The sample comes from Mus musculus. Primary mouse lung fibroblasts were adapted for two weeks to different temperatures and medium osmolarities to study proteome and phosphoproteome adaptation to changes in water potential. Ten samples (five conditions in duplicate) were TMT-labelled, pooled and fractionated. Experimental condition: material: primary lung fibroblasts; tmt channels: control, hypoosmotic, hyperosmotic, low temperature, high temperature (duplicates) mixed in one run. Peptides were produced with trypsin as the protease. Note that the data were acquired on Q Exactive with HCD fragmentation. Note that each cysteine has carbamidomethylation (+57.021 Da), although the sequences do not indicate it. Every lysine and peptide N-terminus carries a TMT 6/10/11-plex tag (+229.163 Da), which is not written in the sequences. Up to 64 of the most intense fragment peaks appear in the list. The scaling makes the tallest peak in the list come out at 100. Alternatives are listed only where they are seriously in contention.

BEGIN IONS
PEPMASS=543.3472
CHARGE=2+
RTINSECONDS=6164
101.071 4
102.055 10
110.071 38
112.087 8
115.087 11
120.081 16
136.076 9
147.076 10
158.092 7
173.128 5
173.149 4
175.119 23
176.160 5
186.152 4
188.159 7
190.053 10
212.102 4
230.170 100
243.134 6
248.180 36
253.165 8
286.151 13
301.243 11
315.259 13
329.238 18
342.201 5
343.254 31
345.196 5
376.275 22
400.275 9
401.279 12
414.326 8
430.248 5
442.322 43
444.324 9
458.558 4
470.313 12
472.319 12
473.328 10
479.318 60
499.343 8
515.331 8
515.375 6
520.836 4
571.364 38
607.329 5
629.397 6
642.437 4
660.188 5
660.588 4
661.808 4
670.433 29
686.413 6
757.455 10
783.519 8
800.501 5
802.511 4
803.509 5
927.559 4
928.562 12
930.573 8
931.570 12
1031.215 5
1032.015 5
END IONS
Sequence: VLEVLRQ
Chance of being right: 90%
Formula: C46[13C]4H89N12[15N]O13 | Monoisotopic mass: 1084.6807 Da | Precursor mass error: -0.8 ppm | Matched intensity: 41% | Backbone bonds with an ion: 6 of 6 | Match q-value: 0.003 | Protein match: Protein C-mannosyl-transferase DPY19L1 (Dpy19l1, A6X919) | Protein positions: 740-746 | Order not fixed by the main ion series: none
Peak assignments: 147.076 is y1 +Q | 515.331 is y4 +VLR | 757.455 is y6 +LE | 329.238 is b1 +V | 442.322 is b2 +L | 571.364 is b3 +E | 670.433 is b4 +V | 783.519 is b5 +L | 470.313 is b6 2+ +R | 286.151 is y2-NH3 | 301.243 is a1 | 414.326 is a2 | 642.437 is a4 | 342.201 is LEV internal | 101.071 is immonium Q | 102.055 is immonium E | 112.087 is immonium R-NH3 | 230.170 is whole tag